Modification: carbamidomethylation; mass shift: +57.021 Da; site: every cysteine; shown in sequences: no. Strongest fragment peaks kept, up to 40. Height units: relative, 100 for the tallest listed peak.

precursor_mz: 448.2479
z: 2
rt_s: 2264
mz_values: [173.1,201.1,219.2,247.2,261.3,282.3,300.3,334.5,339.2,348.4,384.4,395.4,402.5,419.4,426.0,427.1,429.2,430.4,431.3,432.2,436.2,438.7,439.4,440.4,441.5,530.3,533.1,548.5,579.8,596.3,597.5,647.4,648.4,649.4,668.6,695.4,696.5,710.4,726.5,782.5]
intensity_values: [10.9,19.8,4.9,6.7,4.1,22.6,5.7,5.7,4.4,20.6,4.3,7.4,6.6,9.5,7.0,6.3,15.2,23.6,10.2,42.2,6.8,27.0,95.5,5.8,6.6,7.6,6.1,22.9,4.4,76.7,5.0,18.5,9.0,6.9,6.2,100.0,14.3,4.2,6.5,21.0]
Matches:
1. LSVFTSNK | very high
Mods: none | Elemental formula: C40H66N10O13 | Monoisotopic mass: 894.4811 Da | Share of listed intensity explained: 72% | Cleavages seen: 5 of 7 | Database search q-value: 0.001 | Protein: Vacuolar protein sorting 13D (Vps13d, B1ART2) | Location: 3999-4006 | Organism: Mus musculus | Precursor neutral mass: 894.481 Da | Stretches of unproven order: F4-T5, N7-K8
Peak identities: a2 173.1; b2 201.1; y2 261.3; b3-H2O 282.3; b3 300.3; y3 or y6 2+ 348.4; a4 419.4; b4-H2O 429.2; y4-NH3 432.2; precursor-H2O 2+ 439.4; b5-H2O 530.3; b5 548.5; y5 596.3; y5 isotope 597.5; y6 695.4; y6 isotope 696.5; y7 782.5

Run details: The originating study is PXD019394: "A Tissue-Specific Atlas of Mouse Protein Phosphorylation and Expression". Organism(s): Mus musculus. Conditions of this sample: run type: fraction series; material: brain; extract: whole proteome, in-gel tryptic digest; fraction: 1. Cleavage enzyme: trypsin. These are CID spectra acquired on LTQ Orbitrap. Expect fragment mass errors of up to 0.5 m/z.